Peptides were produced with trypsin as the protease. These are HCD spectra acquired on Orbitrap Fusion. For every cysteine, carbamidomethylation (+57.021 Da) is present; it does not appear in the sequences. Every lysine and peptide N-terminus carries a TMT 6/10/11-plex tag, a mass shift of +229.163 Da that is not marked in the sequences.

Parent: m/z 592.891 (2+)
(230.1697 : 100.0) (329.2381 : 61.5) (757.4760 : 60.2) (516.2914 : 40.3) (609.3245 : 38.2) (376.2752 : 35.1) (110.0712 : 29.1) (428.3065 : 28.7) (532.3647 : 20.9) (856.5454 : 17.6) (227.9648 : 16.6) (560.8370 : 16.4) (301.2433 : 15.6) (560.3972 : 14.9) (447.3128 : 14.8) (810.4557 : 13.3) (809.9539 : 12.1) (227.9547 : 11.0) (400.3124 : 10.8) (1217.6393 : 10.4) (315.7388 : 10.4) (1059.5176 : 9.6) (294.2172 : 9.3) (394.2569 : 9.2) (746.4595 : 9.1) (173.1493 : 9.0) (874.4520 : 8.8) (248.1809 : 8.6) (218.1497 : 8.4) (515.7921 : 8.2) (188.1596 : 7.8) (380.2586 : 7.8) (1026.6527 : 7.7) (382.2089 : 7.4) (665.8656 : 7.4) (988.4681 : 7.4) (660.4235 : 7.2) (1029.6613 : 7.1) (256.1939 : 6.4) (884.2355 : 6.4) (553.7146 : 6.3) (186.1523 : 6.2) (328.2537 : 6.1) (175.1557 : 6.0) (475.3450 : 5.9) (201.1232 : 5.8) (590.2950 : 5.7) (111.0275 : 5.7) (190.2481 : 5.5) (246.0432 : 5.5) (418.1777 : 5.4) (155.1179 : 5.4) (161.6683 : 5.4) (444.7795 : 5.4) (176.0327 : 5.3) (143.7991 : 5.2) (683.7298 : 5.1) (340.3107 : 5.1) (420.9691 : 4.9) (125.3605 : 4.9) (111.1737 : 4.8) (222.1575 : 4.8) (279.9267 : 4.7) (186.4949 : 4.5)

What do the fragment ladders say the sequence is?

The precursor at m/z 592.891 with charge 2+ has a neutral mass of 1183.767 Da.

y ions, from the C-terminus, starting at water plus a proton (19.018):
y1 376.2752: +357.2574 = K(+229.16)
y2 475.3450: +99.0698 = V
y3 532.3647: +57.0197 = G
y4 660.4235: +128.0588 = Q
y5 757.4760: +97.0525 = P
y6 856.5454: +99.0694 = V
Delta mass, final y ion to intact peptide (MH+): 328.23 = V with the terminal +229.16

The b ladder begins at 1.007 (a proton) and is read from the N-terminus:
b1 329.2381: +328.2308 = V with the terminal +229.16
b2 428.3065: +99.0684 = V

With a calculated mass of 1183.769 Da, VVPQGVK is the matched peptide.

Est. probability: 99%
Marked peaks:
tag ion 230.1697
a(1) 301.2433
b(1) 329.2381
y(1) 376.2752
int(VPQG) 382.2089
a(2) 400.3124
b(2) 428.3065
y(2) 475.3450
y(3) 532.3647
y(4) 660.4235
y(5) 757.4760
y(6) 856.5454